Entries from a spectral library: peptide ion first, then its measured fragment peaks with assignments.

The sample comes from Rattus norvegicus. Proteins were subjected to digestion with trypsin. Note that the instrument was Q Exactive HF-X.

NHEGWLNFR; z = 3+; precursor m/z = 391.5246
216.110: 0.052
217.130: 0.156
228.130: 0.049
234.120: 0.137
235.080: 0.222 "b2-NH3"
240.760: 0.038
241.610: 0.054
244.110: 0.040 "int. GW"
245.130: 0.133
252.110: 0.486 "b2"
255.150: 0.047
281.610: 0.125
290.120: 0.121
294.140: 0.121
298.630: 0.158
305.160: 0.056 "y2-NH3"
306.120: 0.051
322.190: 0.253 "y2"
352.130: 0.113
356.070: 0.078
364.130: 0.046 "b3-NH3"
381.150: 0.243 "b3"
402.180: 0.047
419.200: 0.264 "y3-NH3"
421.140: 0.114 "b4-NH3"
436.230: 1.000 "y3"
438.170: 0.277 "b4"
447.200: 0.182
467.220: 0.037
495.190: 0.051
509.470: 0.037
532.280: 0.078 "y4-NH3"
549.320: 0.273 "y4"
579.230: 0.074
584.600: 0.054
596.260: 0.244 "a5"
607.220: 0.059 "b5-NH3"
624.250: 0.141 "b5"
976.520: 0.051
1060.540: 0.038
ID confidence: confident

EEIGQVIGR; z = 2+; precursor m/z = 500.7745
213.090: 0.150
213.140: 0.037
215.110: 0.072 "y2-NH3"
215.140: 0.093
226.120: 0.054
229.120: 0.058
231.100: 0.393 "a2"
232.140: 0.302 "y2"
241.080: 0.211 "b2-H2O"
241.130: 0.098
257.160: 0.044
258.160: 0.062
259.090: 0.303 "b2"
285.150: 0.095
288.200: 0.142
299.170: 0.145 "int. IGQ"
302.200: 0.042
326.170: 0.104
328.200: 0.062 "y3-NH3"
336.160: 0.039
345.220: 0.315 "y3"
354.170: 0.137 "b3-H2O"
411.190: 0.046 "b4-H2O"
430.230: 0.127
444.290: 0.459 "y4"
513.260: 0.053
545.340: 0.043
555.320: 0.063 "y5-NH3"
572.350: 0.119 "y5"
575.280: 0.037
604.310: 0.041
612.340: 0.138 "y6-NH3"
629.370: 1.000 "y6"
631.360: 0.042
649.330: 0.052
650.330: 0.099
742.460: 0.337 "y7"
743.450: 0.124
749.400: 0.045
759.400: 0.074
ID confidence: confident

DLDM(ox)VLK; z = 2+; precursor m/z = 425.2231
200.140: 0.099
201.120: 1.000 "a2"
202.130: 0.044
202.480: 0.015
228.130: 0.151
229.120: 0.063 "b2"
233.160: 0.122
234.170: 0.015
246.040: 0.016
247.110: 0.019 "int. M(ox)V"
251.100: 0.017
260.200: 0.148 "y2"
261.160: 0.033
262.140: 0.074
263.070: 0.265 "int. DM(ox)"
298.140: 0.112
299.210: 0.042
302.200: 0.028
309.110: 0.033
327.200: 0.070
329.140: 0.025
344.140: 0.027 "b3"
359.260: 0.057 "y3"
362.140: 0.157 "int. DM(ox)V"
411.220: 0.022
418.230: 0.022
442.300: 0.052 "y4-CH4SO"
447.220: 0.019
475.250: 0.066
491.180: 0.018 "b4"
506.300: 0.064 "y4"
557.330: 0.359 "y5-CH4SO"
588.340: 0.101
621.220: 0.025
621.330: 0.301 "y5"
622.320: 0.046
670.400: 0.019
680.390: 0.019
735.410: 0.035
744.400: 0.015
ID confidence: fairly confident

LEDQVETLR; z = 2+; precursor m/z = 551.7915
201.090: 0.338
215.140: 0.753 "a2"
216.140: 0.046
218.150: 0.047
227.070: 0.069
240.100: 0.051
243.130: 0.413 "b2"
244.090: 0.157 "int. DQ"
244.140: 0.041
259.090: 0.039
280.130: 0.039
288.200: 0.063 "y2"
292.130: 0.047
314.170: 0.053
329.180: 0.077
330.130: 0.106
346.210: 0.059
355.130: 0.066
358.160: 0.105 "b3"
364.210: 0.036 "y6-H2O^2+"
371.190: 0.049
375.190: 0.076
389.250: 0.222 "y3"
457.240: 0.045
475.250: 0.091
500.280: 0.047 "y4-H2O"
518.290: 0.494 "y4"
519.300: 0.064
588.330: 0.121
617.360: 0.463 "y5"
659.370: 0.239
727.410: 0.044 "y6-H2O"
728.400: 0.134 "y6-NH3"
745.420: 0.310 "y6"
772.460: 0.076
843.420: 0.065 "y7-NH3"
860.450: 1.000 "y7"
901.500: 0.113
971.490: 0.090 "y8-H2O"
989.490: 0.307 "y8"
ID confidence: confident